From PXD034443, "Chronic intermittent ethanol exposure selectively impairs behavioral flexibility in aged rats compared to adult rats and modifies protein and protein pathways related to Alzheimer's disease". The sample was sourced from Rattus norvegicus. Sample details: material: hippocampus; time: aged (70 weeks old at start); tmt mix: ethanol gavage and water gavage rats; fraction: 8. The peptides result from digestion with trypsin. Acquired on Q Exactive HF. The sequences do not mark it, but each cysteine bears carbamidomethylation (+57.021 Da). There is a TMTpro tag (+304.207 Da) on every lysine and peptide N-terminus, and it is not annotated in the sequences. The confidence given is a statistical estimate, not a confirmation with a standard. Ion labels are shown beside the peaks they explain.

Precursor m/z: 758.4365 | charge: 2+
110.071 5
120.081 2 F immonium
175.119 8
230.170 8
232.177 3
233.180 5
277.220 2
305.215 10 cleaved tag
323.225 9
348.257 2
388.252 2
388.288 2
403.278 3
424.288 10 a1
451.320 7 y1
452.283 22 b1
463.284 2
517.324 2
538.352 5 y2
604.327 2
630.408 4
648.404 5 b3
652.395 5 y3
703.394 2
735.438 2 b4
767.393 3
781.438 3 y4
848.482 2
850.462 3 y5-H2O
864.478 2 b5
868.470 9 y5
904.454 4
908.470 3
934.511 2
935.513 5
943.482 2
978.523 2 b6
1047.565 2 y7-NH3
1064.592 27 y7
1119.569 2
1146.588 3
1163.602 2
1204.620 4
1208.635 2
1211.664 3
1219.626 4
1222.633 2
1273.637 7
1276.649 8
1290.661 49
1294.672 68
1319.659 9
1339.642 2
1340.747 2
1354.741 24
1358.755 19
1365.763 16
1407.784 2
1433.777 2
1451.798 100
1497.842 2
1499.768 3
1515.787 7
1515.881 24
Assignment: FPVSENSK
Match probability: 0.99
Calculated monoisotopic mass: 1514.8590 Da; Mass error: -0.4 ppm; Share of listed intensity explained: 21%; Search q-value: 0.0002; Species: Rattus norvegicus